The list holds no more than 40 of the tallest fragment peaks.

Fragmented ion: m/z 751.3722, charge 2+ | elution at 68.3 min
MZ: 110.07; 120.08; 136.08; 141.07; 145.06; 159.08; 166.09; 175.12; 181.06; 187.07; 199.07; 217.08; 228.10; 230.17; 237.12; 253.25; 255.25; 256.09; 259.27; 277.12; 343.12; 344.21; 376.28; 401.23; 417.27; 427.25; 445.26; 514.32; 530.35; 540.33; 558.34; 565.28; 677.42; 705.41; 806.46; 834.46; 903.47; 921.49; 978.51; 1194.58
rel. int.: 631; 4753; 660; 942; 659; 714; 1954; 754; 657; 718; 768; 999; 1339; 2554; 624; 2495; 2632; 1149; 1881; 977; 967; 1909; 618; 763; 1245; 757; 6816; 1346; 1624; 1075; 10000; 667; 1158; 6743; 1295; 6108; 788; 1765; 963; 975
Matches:
  (+229.16)-NTIFESGTDAAF, probability 99%
Error: -0.1 ppm
Intensity explained: 78%
Bond coverage: 10 of 11
Specificity: one end was not made by the enzyme
Assignments: 120.08: Imm-F, 141.07: GT-H2O internal, 145.06: SG internal, 159.08: GT internal, 166.09: y1, 187.07: DA internal, 199.07: ES-H2O internal, 217.08: ES internal, 230.17: intact tag, 237.12: y2, 277.12: FE internal, 344.21: b1, 417.27: a2, 427.25: b2-H2O, 445.26: b2, 530.35: a3, 540.33: b3-H2O, 558.34: b3, 677.42: a4, 705.41: b4, 806.46: a5, 834.46: b5, 903.47: b6-H2O, 921.49: b6, 978.51: b7, 1194.58: b9

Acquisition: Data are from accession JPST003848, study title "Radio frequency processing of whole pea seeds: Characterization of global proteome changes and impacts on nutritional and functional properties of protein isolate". Sample organism: Lathyrus oleraceus subsp. oleraceus. Sample conditions: material: seed protein isolate. Proteins were proteolysed with trypsin. Spectra from Q Exactive.